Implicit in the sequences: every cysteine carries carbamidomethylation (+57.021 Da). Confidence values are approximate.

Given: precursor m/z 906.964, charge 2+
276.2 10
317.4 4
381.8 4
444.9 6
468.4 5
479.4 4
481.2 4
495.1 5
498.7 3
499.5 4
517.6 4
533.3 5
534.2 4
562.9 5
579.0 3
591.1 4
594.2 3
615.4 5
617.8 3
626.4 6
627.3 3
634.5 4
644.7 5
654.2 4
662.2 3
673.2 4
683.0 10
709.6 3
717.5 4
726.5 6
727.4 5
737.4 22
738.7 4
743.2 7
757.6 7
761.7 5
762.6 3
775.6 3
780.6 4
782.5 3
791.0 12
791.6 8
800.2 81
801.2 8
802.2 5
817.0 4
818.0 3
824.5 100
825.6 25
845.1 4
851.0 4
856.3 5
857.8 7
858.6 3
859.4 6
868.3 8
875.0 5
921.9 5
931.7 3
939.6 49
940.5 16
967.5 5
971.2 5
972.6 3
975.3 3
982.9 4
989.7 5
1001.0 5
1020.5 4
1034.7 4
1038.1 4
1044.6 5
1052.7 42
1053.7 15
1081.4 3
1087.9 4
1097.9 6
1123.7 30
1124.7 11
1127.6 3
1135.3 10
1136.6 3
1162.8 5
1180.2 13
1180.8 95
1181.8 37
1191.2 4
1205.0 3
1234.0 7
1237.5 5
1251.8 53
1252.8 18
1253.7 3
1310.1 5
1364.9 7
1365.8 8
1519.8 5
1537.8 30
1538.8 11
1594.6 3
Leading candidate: VDFSLAGALN[Deamidated]SGFKETR (99%)
Modified residues: deamidation on N10
Monoisotopic mass: 1811.9054 Da
Share of listed intensity explained: 67%
From protein: Glial fibrillary acidic protein (GFAP, Q28115)
Residues: 46-62
Taxon: Bos taurus
Fragment annotation: 276.2 -> y2, 533.3 -> y4, 615.4 -> b6-H2O, 683.0 -> y13²⁺, 737.4 -> y6, 791.0 -> y15-H2O²⁺, 800.2 -> y15²⁺, 824.5 -> y7, 825.6 -> y7 iso1, 939.6 -> y8, 940.5 -> y8 iso1, 972.6 -> b10-NH3, 989.7 -> b10, 1052.7 -> y9, 1053.7 -> y9 iso1, 1123.7 -> y10, 1124.7 -> y10 iso1, 1162.8 -> y11-H2O, 1180.8 -> y11, 1181.8 -> y11 iso1, 1251.8 -> y12, 1252.8 -> y12 iso1, 1519.8 -> b15-H2O, 1537.8 -> b15, 1538.8 -> b15 iso1

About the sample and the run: Organism: Bos taurus. Recorded for this sample: material: brain cortex; health: healthy; treatment: aged (16-24 years). The peptides result from digestion with trypsin. Precursors were fragmented using CID; instrument: LTQ Orbitrap. Fragment masses are of low resolution, good to about 0.5 m/z.